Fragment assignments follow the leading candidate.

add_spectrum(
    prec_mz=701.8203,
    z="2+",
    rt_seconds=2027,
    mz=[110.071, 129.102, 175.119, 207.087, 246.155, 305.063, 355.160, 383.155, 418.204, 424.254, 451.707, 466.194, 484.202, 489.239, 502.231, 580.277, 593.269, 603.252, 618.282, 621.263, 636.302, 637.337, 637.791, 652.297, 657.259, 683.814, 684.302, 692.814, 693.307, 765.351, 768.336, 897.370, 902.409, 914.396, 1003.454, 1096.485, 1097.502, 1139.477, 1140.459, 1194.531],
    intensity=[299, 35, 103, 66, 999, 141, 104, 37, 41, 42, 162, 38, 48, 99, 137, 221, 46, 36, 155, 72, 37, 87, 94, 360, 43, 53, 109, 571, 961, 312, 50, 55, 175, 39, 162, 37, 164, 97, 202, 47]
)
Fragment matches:
175.119  y1 +R
246.155  y2 +A
418.204  y4 +GD
489.239  y5 +A
618.282  y6 +E
765.351  y7 +F
902.409  y8 +H
451.707  y8(2+)
1003.454  y9 +T
502.231  y9(2+)
580.277  y11(2+) +GV
637.791  y12(2+) +N[Deamidated]
914.396  b8
383.155  b4-NH3
484.202  b5-NH3
621.263  b6-NH3
768.336  b7-NH3
897.370  b8-NH3
1139.477  b11-H2O
1140.459  b11-NH3
692.814  parent-H2O(2+)
693.307  parent-NH3(2+)
110.071  H immonium
Peptide matches:
1) QN[Deamidated]GVTHFEAGDAR: 99%
Molecular formula: C58H87N19O22
Calculated mass: 1401.6273 Da
Error: -0.9 ppm
Bond coverage: 10 of 12
Measured neutral mass: 1401.626 Da

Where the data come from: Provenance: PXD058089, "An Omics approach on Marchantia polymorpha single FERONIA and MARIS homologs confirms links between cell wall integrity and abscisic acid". Sample source (organism): Marchantia polymorpha. Recorded for this sample: run type: fraction series; material: thallus with rhizoids; pooled conditions: Tak-1, Tak-2, Mpfer-1, Mpmri-1; extract: strong cation exchange fractionation; fraction: SCX fraction 7. The proteins were cleaved with trypsin. The spectra come from Q Exactive Plus, and fragmentation was by HCD.